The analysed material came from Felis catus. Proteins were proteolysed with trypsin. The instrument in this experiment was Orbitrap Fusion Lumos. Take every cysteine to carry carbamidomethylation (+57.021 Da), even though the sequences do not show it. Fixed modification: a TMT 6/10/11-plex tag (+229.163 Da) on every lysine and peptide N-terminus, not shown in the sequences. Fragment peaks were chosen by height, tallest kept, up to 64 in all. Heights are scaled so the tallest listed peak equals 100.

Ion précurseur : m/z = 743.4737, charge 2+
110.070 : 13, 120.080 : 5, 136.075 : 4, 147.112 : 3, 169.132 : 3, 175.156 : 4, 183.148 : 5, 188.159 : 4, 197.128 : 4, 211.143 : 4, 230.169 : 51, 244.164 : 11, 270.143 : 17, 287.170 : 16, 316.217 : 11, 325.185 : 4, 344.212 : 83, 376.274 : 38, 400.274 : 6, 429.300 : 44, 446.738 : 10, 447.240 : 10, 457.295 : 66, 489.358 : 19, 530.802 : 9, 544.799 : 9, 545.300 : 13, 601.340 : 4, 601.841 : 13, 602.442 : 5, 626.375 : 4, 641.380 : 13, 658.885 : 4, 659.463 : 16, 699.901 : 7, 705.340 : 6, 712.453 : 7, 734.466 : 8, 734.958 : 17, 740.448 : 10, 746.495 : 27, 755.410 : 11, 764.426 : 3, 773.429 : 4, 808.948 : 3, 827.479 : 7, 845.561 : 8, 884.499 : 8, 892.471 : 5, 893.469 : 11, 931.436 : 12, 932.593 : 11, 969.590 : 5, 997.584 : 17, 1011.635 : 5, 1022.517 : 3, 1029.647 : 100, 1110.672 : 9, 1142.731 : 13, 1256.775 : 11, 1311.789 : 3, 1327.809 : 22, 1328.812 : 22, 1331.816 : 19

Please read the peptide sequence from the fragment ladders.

Precursor m/z 743.4737 at 2+ works out to 1484.933 Da neutral mass.

y ladder as read from the C-terminus, with water plus a proton (19.018) as the base:
y1 376.274: +357.256 = K(+229.16)
y2 489.358: +113.084 = L/I
y3 602.442: +113.084 = L/I
y4 659.463: +57.021 = G
y5 746.495: +87.032 = S
y6 845.561: +99.066 = V
y7 932.593: +87.032 = S
y8 1029.647: +97.054 = P
y9 1142.731: +113.084 = L/I
Remaining mass between the last y ion and MH+: 343.21 = N with the terminal +229.16

b-ion series, N-terminus onward, starting at 1.007 (a proton):
b1 344.212: +343.205 = N with the terminal +229.16
b2 457.295: +113.083 = L/I
b4 641.380: +184.085 = tentatively P + S, order unknown
b5 740.448: +99.068 = V
b6 827.479: +87.031 = S
b7 884.499: +57.020 = G
b8 997.584: +113.085 = L/I
b9 1110.672: +113.088 = L/I
Step from the last b ion to MH+ less water: 357.26 = K(+229.16)

Record: peptide NLPSVSGLLK, matched; mass 1484.933 Da, calculated. Telling L from I takes more than these masses.

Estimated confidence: 99%
Peak identities:
183.148,int LP-CO
211.143,int LP
230.169,cleaved tag
316.217,a1
344.212,b1
376.274,y1
429.300,a2
457.295,b2
489.358,y2
602.442,y3
641.380,b4
659.463,y4
712.453,a5
734.466,p-H2O(2+)
734.958,p-NH3(2+)
740.448,b5
746.495,y5
827.479,b6
845.561,y6
884.499,b7
932.593,y7
969.590,a8
997.584,b8
1011.635,y8-H2O
1029.647,y8
1110.672,b9
1142.731,y9